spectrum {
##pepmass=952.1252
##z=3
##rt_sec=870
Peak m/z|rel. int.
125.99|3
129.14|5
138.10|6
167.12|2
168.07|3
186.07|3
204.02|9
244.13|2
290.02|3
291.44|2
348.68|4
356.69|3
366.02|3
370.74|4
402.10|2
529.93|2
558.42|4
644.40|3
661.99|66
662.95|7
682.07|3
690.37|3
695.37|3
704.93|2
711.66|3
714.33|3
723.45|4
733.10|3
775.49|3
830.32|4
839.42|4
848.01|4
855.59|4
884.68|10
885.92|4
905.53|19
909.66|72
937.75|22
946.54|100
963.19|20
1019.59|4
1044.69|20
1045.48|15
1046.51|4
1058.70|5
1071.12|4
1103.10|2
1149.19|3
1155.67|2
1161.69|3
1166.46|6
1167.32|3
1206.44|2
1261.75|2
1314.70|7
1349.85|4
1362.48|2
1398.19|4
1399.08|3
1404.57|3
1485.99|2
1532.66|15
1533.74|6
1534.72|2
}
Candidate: RAPTRGTPPWSDGLTTDDSERPQEGK
Conf.: confident, 99%
Modified residues: none; Chemical formula: C119H188N38O44; Precursor mass error: -3.6 ppm; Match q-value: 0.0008; Source protein: Rab-like protein 6 (Rabl6, Q5U3K5); Location: 520-545; Protein's organism: Mus musculus; Residues whose order the peaks leave open: A2-T7, P8-D12, S19-E20, P22-Q23, G25-K26
Ions assigned: {"y3^2": 167.12, "y2-18": 186.07, "y2": 204.02, "b7^2": 370.74, "y5": 558.42, "b12^2": 661.99, "b13^2": 690.37, "y6": 714.33, "b7-17": 723.45, "b16^2": 848.01, "b24^3": 884.68, "b17^2": 905.53, "precursor-18^3": 946.54, "b18^2": 963.19, "b20^2": 1071.12, "b21^2": 1149.19, "y25^2": 1349.85, "y12": 1362.48, "y14": 1532.66, "y14 13C": 1533.74}

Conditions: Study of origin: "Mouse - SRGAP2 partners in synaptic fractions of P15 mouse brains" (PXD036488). The sample originates from Mus musculus. Sample conditions: strain: Swiss; material: brain synaptic membrane fraction; time: postnatal day 15; extract: co-immunoprecipitation, on-bead tryptic digest. The digest was prepared with trypsin. The measurements used Orbitrap Fusion as the mass spectrometer and HCD for fragmentation. Low-resolution MS/MS; allow 0.5 m/z on fragment masses.